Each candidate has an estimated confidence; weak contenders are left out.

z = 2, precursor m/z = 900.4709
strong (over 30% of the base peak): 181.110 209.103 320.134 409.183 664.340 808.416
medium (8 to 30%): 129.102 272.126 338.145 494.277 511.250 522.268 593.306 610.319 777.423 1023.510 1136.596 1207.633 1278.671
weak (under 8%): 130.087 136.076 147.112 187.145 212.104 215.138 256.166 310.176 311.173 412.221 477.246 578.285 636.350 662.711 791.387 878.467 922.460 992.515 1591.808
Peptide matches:
#1 HAEALAAITNPTVNSYK [confident, 99%]
Mods: none; Chemical formula: C79H126N22O26; Calculated monoisotopic mass: 1798.9214 Da; Cleavages seen: 13 of 16; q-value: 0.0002; From protein: Glutamine synthetase (HYPDE_25078, N0B9E8); Position in protein: 283-299; Measured neutral mass: 1798.927 Da; Residues whose order the peaks leave open: H1-A2, P11-T12, N14-S15
Ion assignments: 129.10 y1-H2O, 130.09 y1-NH3, 136.08 immonium Y, 147.11 y1, 181.11 a2, 187.15 int(IT-CO), 209.10 b2, 212.10 int(NP), 215.14 int(IT), 256.17 int(ALA), 272.13 int(AEA), 310.18 y2, 320.13 b3-H2O, 338.15 b3, 409.18 b4, 412.22 int(NPTV), 511.25 y4, 522.27 b5, 593.31 b6, 610.32 y5, 636.35 a7, 664.34 b7, 777.42 b8, 791.39 y7-NH3, 808.42 y7, 878.47 b9, 922.46 y8, 992.52 b10, 1023.51 y9, 1136.60 y10, 1207.63 y11, 1278.67 y12

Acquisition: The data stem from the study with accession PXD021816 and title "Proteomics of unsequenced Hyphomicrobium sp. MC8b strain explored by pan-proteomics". The origin of the sample is Hyphomicrobium sp. MC8b. The sample: strain: MC8b; material: cells; medium: mineral minimal medium; time: exponential phase; genome: PRJEB40967. Enzyme: trypsin. Instrument = Q Exactive HF.